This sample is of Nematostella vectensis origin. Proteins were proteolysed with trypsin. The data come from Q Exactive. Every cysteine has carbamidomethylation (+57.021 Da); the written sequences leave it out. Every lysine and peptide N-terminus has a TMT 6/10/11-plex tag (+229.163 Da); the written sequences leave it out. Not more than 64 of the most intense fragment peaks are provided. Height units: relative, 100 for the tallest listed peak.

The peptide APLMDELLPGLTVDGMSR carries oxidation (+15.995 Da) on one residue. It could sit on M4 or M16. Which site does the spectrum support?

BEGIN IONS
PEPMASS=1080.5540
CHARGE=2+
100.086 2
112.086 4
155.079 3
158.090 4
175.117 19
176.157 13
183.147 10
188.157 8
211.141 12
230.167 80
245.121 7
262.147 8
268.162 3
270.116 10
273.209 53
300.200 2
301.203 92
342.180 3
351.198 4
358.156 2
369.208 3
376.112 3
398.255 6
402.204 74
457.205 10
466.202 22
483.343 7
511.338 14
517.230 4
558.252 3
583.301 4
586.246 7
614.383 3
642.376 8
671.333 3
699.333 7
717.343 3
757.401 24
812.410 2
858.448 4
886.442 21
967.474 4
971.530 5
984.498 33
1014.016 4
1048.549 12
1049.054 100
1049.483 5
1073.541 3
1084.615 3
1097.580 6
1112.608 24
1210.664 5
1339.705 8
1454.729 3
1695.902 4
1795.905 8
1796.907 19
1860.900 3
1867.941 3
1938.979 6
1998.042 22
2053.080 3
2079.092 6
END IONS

The modification is assigned to M16: APLMDELLPGLTVDGM[+15.9949]SR. With the modification on M16 there is a fit to y4 at 466.202, b5 at 757.401 and b8 at 1112.608; with it on M4 there is not.

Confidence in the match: good
Matched peaks:
y1: 175.117
y2: 262.147
y4: 466.202
b1: 301.203
b2: 398.255
b3: 511.338
b4: 642.376
b5: 757.401
b6: 886.442
b8: 1112.608
y1-NH3: 158.090
y2-NH3: 245.121
y4-CH4SO: 402.204
y5-CH4SO: 517.230
y7-CH4SO: 717.343
y10-CH4SO: 984.498
y11-CH4SO: 1097.580
y12-CH4SO: 1210.664
y13-CH4SO: 1339.705
y14-CH4SO: 1454.729
y17-CH4SO: 1795.905
a1: 273.209
a3: 483.343
a4: 614.383
a6: 858.448
a8: 1084.615
p-CH4SO^2: 1048.549
int(LPG): 268.162
int(PLM): 342.180
int(DEL): 358.156
int(PGLT): 369.208
int(MDE): 376.112
int(PLMD): 457.205
int(PGLTVD): 583.301
int(PLMDE): 586.246
int(PLMDEL): 699.333
imm(R-NH3): 112.086
cleaved tag: 230.167